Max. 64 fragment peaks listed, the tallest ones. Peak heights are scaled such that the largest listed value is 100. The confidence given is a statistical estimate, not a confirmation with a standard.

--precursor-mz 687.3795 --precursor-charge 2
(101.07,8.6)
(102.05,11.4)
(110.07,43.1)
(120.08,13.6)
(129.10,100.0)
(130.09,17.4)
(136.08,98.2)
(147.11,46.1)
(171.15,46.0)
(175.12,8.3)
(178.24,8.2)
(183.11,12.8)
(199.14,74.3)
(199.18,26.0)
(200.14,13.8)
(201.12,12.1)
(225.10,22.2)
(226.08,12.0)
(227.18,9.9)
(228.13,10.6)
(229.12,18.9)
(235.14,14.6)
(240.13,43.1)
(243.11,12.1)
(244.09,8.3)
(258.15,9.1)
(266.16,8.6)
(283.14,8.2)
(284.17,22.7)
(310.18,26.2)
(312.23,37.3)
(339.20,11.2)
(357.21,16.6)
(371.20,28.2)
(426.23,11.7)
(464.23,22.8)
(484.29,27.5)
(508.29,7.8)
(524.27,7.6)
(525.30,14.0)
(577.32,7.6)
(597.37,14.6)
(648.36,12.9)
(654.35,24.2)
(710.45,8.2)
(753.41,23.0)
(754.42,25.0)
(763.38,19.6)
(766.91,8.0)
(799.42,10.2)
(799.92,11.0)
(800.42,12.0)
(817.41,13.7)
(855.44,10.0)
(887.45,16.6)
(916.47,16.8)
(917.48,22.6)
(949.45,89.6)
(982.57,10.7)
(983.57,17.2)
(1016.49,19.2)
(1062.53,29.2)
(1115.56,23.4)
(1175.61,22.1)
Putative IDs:
  VVLIGEN[Deamidated]AITSEK, probability 0.99
PTMs: deamidation on N7
Molecular formula: C60H104N14O22
Calculated monoisotopic mass: 1372.7450 Da
Bonds covered: 8 of 12
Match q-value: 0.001
Observed mass: 1372.744 Da
Identified fragments:
m/z 102.05: imm E
m/z 129.10: y1-H2O
m/z 130.09: y1-NH3
m/z 147.11: y1
m/z 171.15: a2
m/z 199.14: b2
m/z 258.15: y2-H2O
m/z 312.23: b3
m/z 464.23: y4
m/z 577.32: y5
m/z 648.36: y6
m/z 763.38: y7
m/z 949.45: y9
m/z 1062.53: y10
m/z 1175.61: y11

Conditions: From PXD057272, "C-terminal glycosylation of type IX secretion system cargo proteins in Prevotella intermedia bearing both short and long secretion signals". The sample originates from Prevotella intermedia ATCC 25611 = DSM 20706. Recorded for this sample: strain: ATCC 25611; medium: brain-heart infusion and tryptic soy broth with hemin, vitamin K and cysteine; time: 24 h growth. For digestion, trypsin was used. Which instrument? Orbitrap Fusion Lumos.